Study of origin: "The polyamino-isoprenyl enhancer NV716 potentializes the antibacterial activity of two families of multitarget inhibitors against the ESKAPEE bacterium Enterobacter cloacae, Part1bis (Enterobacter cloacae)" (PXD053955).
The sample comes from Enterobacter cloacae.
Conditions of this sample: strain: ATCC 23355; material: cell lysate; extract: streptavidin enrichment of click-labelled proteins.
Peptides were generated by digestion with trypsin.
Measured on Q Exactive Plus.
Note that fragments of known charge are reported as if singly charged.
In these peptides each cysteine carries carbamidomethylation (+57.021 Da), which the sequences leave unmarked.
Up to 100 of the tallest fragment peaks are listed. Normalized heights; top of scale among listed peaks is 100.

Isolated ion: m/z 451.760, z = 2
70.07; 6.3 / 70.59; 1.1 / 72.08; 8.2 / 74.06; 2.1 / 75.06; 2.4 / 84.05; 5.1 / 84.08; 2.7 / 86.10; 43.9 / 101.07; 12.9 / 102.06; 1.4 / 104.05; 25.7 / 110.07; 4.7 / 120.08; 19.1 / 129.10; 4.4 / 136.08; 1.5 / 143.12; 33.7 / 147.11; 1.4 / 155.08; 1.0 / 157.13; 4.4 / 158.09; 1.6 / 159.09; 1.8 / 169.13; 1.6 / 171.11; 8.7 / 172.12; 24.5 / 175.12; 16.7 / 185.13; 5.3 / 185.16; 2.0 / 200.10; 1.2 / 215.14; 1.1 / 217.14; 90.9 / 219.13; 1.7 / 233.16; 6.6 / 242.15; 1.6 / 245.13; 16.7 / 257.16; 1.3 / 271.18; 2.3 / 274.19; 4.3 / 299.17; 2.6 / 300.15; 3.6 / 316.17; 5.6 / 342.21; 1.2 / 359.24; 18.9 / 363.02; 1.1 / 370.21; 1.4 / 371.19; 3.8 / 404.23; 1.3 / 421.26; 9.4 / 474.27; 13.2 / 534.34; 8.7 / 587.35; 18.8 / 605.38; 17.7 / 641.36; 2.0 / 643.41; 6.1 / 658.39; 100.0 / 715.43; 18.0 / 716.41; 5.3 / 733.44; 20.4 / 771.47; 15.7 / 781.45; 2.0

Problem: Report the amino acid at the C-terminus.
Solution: Arginine (R).

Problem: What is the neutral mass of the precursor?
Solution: The calculation (m/z − 1.00728) × 2 returns 901.505 Da.

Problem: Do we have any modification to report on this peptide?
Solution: No modification to report.

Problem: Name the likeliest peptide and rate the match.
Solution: MIALDALR
Match confidence: almost certain, 99%

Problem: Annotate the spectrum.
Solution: 86.10 = L/I immonium; 104.05 = M immonium; 157.13 = int(IA-CO); 158.09 = y1-NH3; 175.12 = y1; 185.13 = int(IA); 217.14 = a2; 245.13 = b2; 271.18 = y2-NH3; 300.15 = int(ALD); 316.17 = b3; 342.21 = y3-NH3; 359.24 = y3; 371.19 = int(ALDA); 474.27 = y4; 587.35 = y5; 641.36 = y6-NH3; 658.39 = y6; 771.47 = y7

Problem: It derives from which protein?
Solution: Propionate kinase (tdcD, A0AB37VEV4), residues 384 to 391.